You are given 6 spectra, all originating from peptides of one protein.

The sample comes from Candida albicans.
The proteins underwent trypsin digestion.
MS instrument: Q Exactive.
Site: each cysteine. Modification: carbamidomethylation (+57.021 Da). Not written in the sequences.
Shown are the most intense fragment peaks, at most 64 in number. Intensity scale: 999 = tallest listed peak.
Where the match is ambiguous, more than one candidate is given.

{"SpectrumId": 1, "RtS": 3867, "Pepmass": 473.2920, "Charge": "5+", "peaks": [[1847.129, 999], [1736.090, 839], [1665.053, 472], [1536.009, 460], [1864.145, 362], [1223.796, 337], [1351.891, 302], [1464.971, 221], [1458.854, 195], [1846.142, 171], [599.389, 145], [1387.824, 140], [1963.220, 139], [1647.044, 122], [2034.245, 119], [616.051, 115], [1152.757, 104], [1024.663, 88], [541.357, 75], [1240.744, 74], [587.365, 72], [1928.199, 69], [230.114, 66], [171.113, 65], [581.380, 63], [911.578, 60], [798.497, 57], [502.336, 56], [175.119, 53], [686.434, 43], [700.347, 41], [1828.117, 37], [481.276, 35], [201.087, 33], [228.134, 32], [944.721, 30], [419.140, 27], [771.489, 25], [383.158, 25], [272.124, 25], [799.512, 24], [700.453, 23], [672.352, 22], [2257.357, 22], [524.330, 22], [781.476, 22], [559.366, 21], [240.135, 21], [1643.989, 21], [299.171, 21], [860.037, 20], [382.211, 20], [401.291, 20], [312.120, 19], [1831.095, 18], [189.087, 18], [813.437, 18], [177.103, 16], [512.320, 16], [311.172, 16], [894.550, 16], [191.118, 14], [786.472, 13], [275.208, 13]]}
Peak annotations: b2 171.113; y1 175.119; AE internal 201.087; VQ internal 228.134; SAA internal 230.114; b3-18 240.135; AEA internal 272.124; AVQ internal 299.171; b4-18 311.172; b5-18 382.211; b6-18 481.276; y4-17 524.330; y4 541.357; y7 798.497; y16-17^2+ 860.037; y8-17 894.550; y8 911.578; y9 1024.663; y10 1152.757; y11 1223.796; y12 1351.891; y13 1464.971; y14 1536.009; y15-18 1647.044; y15 1665.053; y16 1736.090; y17-18 1846.142; y17-17 1847.129; y17 1864.145; y18 1963.220; y19 2034.245
Candidate: GLSAAVQAEALKAKLLSGLPIRR
Confidence in the match: 0.99

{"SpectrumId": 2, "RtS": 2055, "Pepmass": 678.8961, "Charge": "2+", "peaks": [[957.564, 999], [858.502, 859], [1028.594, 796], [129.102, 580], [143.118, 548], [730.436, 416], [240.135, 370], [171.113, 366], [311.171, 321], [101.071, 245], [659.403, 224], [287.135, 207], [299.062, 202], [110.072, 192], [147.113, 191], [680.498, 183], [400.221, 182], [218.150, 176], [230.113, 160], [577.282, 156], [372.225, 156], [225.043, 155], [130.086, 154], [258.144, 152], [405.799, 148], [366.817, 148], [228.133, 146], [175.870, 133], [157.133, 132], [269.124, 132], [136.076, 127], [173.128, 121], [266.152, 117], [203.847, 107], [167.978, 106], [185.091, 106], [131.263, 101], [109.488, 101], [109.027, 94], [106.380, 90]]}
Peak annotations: imm. Q 101.071; y1-18 129.102; y1-17 130.086; a2 143.118; y1 147.113; b2 171.113; y2 218.150; VQ internal 228.133; SAA internal 230.113; b3-18 240.135; b3 258.144; b4-18 311.171; a5 372.225; b5 400.221; y6 659.403; y7 730.436; y8 858.502; y9 957.564; y10 1028.594
Candidate: GLSAAVQAEALKAK
Confidence in the match: 0.99

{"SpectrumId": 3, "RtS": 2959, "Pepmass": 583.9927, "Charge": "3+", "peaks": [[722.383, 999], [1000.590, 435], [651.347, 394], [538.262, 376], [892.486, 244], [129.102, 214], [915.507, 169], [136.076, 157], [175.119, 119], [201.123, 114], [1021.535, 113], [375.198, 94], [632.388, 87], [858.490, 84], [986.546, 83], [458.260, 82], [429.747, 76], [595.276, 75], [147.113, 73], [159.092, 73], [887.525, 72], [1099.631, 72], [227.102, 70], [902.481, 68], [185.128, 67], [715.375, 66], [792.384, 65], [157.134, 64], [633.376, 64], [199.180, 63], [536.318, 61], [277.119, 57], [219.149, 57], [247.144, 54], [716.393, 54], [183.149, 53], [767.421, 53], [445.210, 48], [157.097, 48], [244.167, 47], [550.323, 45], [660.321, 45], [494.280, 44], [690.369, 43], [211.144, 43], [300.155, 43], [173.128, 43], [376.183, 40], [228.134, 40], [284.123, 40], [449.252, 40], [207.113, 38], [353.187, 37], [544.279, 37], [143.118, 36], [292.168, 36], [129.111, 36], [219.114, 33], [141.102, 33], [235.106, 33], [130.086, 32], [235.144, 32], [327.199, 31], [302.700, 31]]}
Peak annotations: imm. Y 136.076; IA-28 internal 157.134; LS-28 internal 173.128; y1 175.119; IA internal 185.128; LS internal 201.123; PE internal 227.102; PEG internal 284.123; EGI internal 300.155; y6-17^2+ 353.187; y3 375.198; b7^2+ 429.747; b8-18^2+ 449.252; b8^2+ 458.260; y4 538.262; b10^2+ 550.323; b5 632.388; y5 651.347; y6 722.383; b7 858.490; y8 892.486; b8 915.507; y9 1021.535; b10 1099.631
Candidate: RFKLSPEGIAIYAER
Confidence in the match: 0.99

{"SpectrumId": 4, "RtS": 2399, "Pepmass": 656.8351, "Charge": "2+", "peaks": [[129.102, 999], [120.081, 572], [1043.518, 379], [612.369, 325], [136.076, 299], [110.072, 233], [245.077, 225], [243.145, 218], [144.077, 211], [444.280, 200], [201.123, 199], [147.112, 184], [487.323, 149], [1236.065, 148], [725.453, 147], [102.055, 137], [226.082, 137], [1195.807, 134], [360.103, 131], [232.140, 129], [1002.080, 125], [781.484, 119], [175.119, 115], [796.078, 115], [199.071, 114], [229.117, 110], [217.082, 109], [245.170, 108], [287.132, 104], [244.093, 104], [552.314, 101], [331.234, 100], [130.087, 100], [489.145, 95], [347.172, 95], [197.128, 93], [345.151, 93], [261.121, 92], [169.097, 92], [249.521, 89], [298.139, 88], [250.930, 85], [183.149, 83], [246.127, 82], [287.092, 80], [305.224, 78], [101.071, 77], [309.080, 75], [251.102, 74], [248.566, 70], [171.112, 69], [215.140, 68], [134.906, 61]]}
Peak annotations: imm. E 102.055; y1-18 129.102; y1-17 130.087; y1 147.112; a2 217.082; b2 245.077; b3 360.103; y4 444.280; b4 489.145; y6 612.369; y7 725.453
Candidate: DEDEVIPAPTVK
Confidence in the match: 0.99

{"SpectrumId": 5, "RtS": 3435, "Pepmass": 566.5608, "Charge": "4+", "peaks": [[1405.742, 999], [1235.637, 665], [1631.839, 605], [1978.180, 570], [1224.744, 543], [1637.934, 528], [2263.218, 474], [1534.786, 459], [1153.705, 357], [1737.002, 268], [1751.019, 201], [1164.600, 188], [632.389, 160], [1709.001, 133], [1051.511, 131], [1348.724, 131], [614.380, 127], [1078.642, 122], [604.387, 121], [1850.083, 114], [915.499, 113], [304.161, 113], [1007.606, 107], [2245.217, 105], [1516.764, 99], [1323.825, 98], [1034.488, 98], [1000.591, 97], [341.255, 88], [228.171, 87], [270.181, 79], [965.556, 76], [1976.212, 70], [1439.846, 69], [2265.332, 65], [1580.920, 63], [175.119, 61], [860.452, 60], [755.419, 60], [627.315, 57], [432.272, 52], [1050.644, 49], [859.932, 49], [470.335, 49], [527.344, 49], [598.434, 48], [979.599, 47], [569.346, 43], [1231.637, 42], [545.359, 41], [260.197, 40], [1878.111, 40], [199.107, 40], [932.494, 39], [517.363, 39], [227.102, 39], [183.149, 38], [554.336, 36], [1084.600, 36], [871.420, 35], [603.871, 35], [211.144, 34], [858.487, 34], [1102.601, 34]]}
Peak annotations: y1 175.119; PE-28 internal 199.107; PE internal 227.102; y2 304.161; b3 432.272; a4 517.363; b4-18 527.344; b4 545.359; b5-18 614.380; b5 632.389; b7 858.487; y15^2+ 859.932; y7-17 871.420; b8 915.499; y8-17 1034.488; y8 1051.511; y9 1164.600; y10 1235.637; y11 1348.724; y12 1405.742; y13-18 1516.764; y13 1534.786; y14 1631.839; precursor 2263.218
Candidate: RFKLSPEGIAIYAERVEER
Confidence in the match: 0.99

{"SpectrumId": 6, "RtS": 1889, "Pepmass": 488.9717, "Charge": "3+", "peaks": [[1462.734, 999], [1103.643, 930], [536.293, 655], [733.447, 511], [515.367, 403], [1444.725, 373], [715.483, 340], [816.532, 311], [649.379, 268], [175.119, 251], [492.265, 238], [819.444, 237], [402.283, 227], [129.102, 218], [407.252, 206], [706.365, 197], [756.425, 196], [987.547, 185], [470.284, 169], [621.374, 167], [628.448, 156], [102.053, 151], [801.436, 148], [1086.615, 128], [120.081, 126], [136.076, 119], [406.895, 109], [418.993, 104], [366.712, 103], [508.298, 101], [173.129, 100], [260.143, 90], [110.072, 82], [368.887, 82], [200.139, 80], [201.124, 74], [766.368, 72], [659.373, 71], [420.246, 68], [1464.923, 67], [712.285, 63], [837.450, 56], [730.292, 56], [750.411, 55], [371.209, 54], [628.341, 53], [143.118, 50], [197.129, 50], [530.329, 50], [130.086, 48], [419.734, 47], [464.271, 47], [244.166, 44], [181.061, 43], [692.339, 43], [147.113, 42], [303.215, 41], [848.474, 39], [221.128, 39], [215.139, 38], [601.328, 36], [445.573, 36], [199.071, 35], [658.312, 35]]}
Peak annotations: imm. H 110.072; y1 175.119; y2 303.215; b6-18^2+ 366.712; y3 402.283; b3 407.252; a4 508.298; y4 515.367; b4 536.293; y5 628.448; b5 649.379; y6 715.483; y7 816.532; b7-18 819.444
Candidate: RIHELTSLIVKR
Confidence in the match: 0.99
Likely also present: TRPHVDPEEIIR (3+), giving b4 492.265; y4 530.329; y5 659.373; b6 706.365; y6 756.425

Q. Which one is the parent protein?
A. Small ribosomal subunit protein uS3 (RPS3, A0A1D8PSV5).

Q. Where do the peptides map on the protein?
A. RIHELTSLIVKR (66-77), RFKLSPEGIAIYAER (77-91), RFKLSPEGIAIYAERVEER (77-95), GLSAAVQAEALKAK (96-109), GLSAAVQAEALKAKLLSGLPIRR (96-118), DEDEVIPAPTVK (214-225).

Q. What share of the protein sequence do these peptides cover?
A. Out of 251 residues, 65; that is 26%.